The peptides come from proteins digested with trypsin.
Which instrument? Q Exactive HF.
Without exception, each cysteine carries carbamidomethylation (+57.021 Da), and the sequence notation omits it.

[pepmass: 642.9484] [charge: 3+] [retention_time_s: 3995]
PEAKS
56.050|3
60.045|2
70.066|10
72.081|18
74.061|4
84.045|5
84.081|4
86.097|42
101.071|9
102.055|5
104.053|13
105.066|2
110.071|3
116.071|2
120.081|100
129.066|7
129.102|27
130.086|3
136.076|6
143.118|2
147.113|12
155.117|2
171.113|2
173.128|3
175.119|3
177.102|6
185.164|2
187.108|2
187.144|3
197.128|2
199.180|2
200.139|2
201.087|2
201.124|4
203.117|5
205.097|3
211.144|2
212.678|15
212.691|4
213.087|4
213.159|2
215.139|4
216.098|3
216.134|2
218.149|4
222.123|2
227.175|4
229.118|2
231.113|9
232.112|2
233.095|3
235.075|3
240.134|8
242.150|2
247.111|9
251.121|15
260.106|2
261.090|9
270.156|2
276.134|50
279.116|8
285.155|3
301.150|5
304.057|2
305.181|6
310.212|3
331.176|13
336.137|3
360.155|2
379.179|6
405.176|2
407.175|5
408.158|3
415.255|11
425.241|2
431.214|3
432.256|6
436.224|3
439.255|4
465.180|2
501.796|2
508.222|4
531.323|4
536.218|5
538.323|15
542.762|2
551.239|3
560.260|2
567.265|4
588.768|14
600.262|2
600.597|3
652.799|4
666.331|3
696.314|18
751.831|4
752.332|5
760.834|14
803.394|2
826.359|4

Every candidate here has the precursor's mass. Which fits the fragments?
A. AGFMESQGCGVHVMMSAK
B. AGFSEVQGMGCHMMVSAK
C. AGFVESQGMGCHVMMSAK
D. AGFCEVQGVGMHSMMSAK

A
Matching the b and y ions to the spectrum gives 18 for A, 9 for B, 11 for C and 9 for D.

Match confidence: 99%
Annotated peaks:
immonium F	120.081
b3	276.134
y1-H2O	129.102
y13 2+	696.314
immonium V	72.081
int FM-CO	251.121
y14 2+	760.834
y11 2+	588.768
immonium M	104.053
y1	147.113
int ME	261.090
a2	101.071
int FM	279.116
b2	129.066
y3	305.181
a4	379.179
int GF-CO	177.102
y14-NH3 2+	752.332
immonium E	102.055
b5	536.218
immonium E-H2O	84.045
b4	407.175
immonium K-NH3	84.081
y12 2+	652.799
y1 2+	74.061
y5	567.265
y15 2+	826.359
y2-NH3	201.124
y2	218.149
y14-H2O 2+	751.831
a5	508.222
int GFM	336.137
int GF	205.097
int FME	408.158
y4	436.224
int SQ	216.098
int ME-CO	233.095
y6	666.331
y16 3+ iso1	600.597
y1-NH3	130.086
immonium H	110.071
y15 3+	551.239
y10 2+	560.260
int GFME	465.180
y7	803.394
immonium S	60.045
y16 3+	600.262
y2-H2O	200.139